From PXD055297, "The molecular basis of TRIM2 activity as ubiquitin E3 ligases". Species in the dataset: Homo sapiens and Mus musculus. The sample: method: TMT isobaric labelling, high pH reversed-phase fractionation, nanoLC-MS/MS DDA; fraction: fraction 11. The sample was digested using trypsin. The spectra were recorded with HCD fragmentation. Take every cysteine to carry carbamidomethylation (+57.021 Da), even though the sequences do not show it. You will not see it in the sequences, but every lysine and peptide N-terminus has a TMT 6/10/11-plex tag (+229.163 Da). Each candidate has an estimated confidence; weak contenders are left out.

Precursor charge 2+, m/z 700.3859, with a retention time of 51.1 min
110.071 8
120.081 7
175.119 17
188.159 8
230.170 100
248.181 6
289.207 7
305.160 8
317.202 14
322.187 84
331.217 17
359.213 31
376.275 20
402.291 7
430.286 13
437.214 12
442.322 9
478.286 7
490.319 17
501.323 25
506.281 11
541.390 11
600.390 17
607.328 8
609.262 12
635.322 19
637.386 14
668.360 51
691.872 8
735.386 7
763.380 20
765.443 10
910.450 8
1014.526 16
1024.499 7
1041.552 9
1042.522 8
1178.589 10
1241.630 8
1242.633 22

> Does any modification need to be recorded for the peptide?
Negative.

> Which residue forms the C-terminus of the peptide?
K, lysine.

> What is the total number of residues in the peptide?
Number of residues: 7.

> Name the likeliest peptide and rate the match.
EFEQFNK
Certainty: firm

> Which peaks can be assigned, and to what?
230.170 = intact tag, 359.213 = b1, 763.380 = b4, 376.275 = y1, 635.322 = b3, 331.217 = a1, 490.319 = y2, 637.386 = y3, 506.281 = b2, 765.443 = y4, 1041.552 = y6, 607.328 = a3, 691.872 = precursor-NH3²⁺, 910.450 = b5, 478.286 = a2, 1024.499 = b6, 735.386 = a4, 120.081 = imm(F)

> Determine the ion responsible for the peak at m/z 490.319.
m/z 490.319 is assigned as y2, that is, the last 2 residues (NK), charge 1+.

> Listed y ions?
y1, y2, y3, y4 and y6.